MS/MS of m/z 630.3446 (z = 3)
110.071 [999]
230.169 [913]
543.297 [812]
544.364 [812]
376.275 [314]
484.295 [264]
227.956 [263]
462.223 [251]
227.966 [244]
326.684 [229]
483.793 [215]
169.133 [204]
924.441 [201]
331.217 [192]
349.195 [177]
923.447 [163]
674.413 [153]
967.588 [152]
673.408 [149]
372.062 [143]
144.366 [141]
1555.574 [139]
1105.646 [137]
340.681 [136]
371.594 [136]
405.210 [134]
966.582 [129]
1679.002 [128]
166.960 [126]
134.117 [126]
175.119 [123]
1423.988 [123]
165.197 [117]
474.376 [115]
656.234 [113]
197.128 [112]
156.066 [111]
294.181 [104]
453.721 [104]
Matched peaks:
- 110.071: immonium H
- 169.133: int PV-CO
- 197.128: int PV
- 230.169: whole tag
- 294.181: int PPV
- 331.217: b1
- 340.681: b4 2+
- 376.275: y1
- 462.223: b6 2+
- 483.793: y7 2+
- 543.297: b3
- 544.364: y3
- 673.408: y4
- 923.447: b6
- 966.582: y7
- 967.588: y7 isotope
Rank 1: [+229.1629]-TPDHQDPPVEPAK[+229.1629] (high, 99%)
Modifications: a TMT 6/10/11-plex tag on the N-terminus and a TMT 6/10/11-plex tag on K13 | Share of listed intensity explained: 61% | Backbone bonds with an ion: 7 of 12 | Source protein: Large ribosomal subunit protein uL30m (mRpL30, Q8SYI9) | Residues: 44-56 | Organism: Drosophila melanogaster | Measured neutral mass: 1888.012 Da | Residues the ladder does not order: P2-D3, Q5-D6, P7-V9, P11-A12

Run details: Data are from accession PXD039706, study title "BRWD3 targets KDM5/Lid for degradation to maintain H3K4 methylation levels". The origin of the sample is Drosophila melanogaster. The study asks how the Cul4-DDB1 substrate receptor BRWD3 controls H3K4 methylation in Drosophila. Anti-HA immunoprecipitates from embryos expressing BRWD3-HA and from Oregon-R control embryos (three biological replicates each) were TMT-labelled, pooled and analysed together to find BRWD3 interactors. For digestion, trypsin was used. Instrument = Orbitrap Fusion; fragmentation = HCD.